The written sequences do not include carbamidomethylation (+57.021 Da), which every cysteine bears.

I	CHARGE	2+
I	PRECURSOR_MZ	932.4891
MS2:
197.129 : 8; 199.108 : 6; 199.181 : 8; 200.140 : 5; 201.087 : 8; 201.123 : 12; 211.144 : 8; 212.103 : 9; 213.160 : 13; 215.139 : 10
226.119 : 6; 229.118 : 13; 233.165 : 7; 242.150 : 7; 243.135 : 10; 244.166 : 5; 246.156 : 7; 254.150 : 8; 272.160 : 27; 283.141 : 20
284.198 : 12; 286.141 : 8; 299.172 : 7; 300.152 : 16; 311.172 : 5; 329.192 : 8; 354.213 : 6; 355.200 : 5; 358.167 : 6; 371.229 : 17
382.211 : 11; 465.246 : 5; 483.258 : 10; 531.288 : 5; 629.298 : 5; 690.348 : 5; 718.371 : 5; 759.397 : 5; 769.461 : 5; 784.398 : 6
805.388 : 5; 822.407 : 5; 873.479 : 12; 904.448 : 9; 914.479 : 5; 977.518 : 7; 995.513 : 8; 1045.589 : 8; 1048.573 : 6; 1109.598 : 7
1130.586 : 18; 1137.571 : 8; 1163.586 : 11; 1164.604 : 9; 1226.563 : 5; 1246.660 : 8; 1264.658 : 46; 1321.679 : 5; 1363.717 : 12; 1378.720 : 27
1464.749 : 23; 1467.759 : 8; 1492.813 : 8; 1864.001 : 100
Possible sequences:
- AGATVTVTDANFEEVVLK: 0.90
Elemental formula: C82H134N20O29
Calculated mass: 1862.9626 Da
Mass error: +0.6 ppm
Intensity explained: 26%
Bond coverage: 6 of 17
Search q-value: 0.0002
Species: Streptomyces rimosus
Precursor neutral mass: 1862.964 Da
Order not fixed by the main ion series: A1-V5, N11-K18
Fragment assignments:
254.150: ATV-H2O internal
272.160: ATV internal
283.141: b4-H2O
382.211: b5-H2O
483.258: b6-H2O
977.518: y8
1048.573: y9
1163.586: y10
1264.658: y11
1363.717: y12
1464.749: y13

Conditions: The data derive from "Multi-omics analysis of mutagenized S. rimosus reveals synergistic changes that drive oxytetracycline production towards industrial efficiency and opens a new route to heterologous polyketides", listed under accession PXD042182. The origin of the sample is Streptomyces rimosus subsp. rimosus. Experimental condition: material: cells. Protease used: trypsin. The peptides were measured on Q Exactive HF. Fragment peaks have been charge-reduced to 1+ wherever their charge could be determined.